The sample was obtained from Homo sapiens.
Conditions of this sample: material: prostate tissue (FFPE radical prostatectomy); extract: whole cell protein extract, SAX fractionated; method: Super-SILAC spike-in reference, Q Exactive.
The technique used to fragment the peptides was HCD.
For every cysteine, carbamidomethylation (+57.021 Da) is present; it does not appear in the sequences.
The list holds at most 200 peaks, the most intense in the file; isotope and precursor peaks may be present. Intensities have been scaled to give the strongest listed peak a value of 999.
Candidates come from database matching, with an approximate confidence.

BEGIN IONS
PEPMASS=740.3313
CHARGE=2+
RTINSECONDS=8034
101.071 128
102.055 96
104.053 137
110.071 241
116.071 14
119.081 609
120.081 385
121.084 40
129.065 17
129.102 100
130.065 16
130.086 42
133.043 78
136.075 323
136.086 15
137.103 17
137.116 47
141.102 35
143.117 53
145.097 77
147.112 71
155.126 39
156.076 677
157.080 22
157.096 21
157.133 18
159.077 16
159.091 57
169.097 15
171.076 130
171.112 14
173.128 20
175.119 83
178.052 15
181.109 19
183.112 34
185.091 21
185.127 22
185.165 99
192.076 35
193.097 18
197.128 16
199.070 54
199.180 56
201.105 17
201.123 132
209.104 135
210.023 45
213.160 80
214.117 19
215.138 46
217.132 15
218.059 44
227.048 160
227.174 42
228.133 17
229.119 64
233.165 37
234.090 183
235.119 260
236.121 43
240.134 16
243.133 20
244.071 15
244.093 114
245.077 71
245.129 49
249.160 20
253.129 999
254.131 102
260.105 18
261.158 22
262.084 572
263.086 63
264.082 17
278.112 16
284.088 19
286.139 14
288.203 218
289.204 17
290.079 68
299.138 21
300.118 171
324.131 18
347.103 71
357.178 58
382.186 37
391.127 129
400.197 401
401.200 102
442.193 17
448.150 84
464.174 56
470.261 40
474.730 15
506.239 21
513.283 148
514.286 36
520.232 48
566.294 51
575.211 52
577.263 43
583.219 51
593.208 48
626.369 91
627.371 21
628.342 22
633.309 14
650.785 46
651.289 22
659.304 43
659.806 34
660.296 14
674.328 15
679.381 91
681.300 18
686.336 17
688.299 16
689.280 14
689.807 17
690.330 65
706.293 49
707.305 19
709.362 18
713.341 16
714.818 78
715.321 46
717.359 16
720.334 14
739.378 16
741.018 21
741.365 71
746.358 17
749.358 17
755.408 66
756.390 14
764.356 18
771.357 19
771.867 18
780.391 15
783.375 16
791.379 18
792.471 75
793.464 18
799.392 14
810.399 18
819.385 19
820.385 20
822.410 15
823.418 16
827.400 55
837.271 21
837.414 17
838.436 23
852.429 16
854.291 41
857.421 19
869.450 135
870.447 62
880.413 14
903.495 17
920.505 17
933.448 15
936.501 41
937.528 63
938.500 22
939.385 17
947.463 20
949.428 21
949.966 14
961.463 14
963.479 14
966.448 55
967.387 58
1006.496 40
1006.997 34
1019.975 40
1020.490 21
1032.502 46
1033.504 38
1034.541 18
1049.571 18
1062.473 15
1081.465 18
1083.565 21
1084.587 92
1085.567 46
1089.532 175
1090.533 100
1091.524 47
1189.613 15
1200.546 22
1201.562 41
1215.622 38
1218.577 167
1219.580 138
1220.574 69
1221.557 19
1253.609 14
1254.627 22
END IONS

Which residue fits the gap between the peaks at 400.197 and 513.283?
That is a gap of 113.086, so it matches leucine or isoleucine (L/I) (residue mass 113.084).

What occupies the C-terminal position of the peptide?
Histidine, i.e. H.

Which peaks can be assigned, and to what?
156.08 → y(1)
253.13 → y(2)
400.20 → y(3)
513.28 → y(4)
626.37 → y(5)
755.41 → y(6)
869.45 → y(7)
1032.50 → y(8)
1089.53 → y(9)
1218.58 → y(10)
689.81 → y(11)++
262.08 → b(2)
391.13 → b(3)
448.15 → b(4)
854.29 → b(7)
967.39 → b(8)
235.12 → y(2)-H2O
382.19 → y(3)-H2O
852.43 → y(7)-NH3
1201.56 → y(10)-NH3
681.30 → y(11)-NH3++
244.07 → b(2)-H2O
593.21 → b(5)-H2O
837.27 → b(7)-NH3
234.09 → a(2)
939.39 → a(8)
199.18 → internal II-CO
215.14 → internal EI-CO
217.13 → internal FP-CO
227.17 → internal II
233.17 → internal IF-CO
243.13 → internal EI
244.09 → internal NE
245.13 → internal FP
261.16 → internal IF
278.11 → internal YN
290.08 → internal CE
347.10 → internal CEG
357.18 → internal NEI
464.17 → internal EGYN
470.26 → internal NEII
102.06 → imm E
110.07 → imm H
120.08 → imm F
133.04 → imm C(cam)
136.08 → imm Y
121.08 → imm F iso1
157.08 → y(1) iso1
236.12 → y(2)-H2O iso1
254.13 → y(2) iso1
263.09 → b(2) iso1
401.20 → y(3) iso1
514.29 → y(4) iso1
627.37 → y(5) iso1
870.45 → y(7) iso1
1033.50 → y(8) iso1
1090.53 → y(9) iso1
1219.58 → y(10) iso1
1220.57 → y(10) iso2

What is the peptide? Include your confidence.
* TCEGYNEIIFPH (very strong, 99%)

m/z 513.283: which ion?
The peak at m/z 513.283 is the ion y(4), which here means the last 4 residues (IFPH), charge 1+.

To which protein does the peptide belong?
Sorting nexin-27 (SNX27, Q96L92), residues 420 to 431.

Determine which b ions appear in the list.
b2, b3, b4, b7 and b8.

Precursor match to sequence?
Using the theoretical m/z of 740.3323, one obtains an error of -1.3 ppm.